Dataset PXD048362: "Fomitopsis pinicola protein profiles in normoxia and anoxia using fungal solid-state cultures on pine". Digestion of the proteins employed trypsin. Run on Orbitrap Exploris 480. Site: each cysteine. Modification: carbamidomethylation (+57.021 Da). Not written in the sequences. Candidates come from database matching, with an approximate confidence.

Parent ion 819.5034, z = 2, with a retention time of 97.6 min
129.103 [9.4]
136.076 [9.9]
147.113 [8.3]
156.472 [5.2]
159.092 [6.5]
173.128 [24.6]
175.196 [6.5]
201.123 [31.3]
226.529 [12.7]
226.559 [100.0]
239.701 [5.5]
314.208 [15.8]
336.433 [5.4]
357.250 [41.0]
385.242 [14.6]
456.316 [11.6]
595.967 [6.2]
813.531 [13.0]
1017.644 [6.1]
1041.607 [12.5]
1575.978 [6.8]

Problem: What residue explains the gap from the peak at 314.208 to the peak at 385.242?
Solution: A gap of 71.034 fits alanine (A), residue mass 71.037.

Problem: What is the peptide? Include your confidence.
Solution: TVLALVNNPFIVPLK
How sure: confident

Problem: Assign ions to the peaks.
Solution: y1-H2O = 129.103 | y1 = 147.113 | a2 = 173.128 | b2 = 201.123 | b3 = 314.208 | y3 = 357.250 | b4 = 385.242 | y4 = 456.316 | y7 = 813.531 | y9 = 1041.607

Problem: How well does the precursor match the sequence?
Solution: The computed m/z is 819.5031; the error is therefore +0.4 ppm.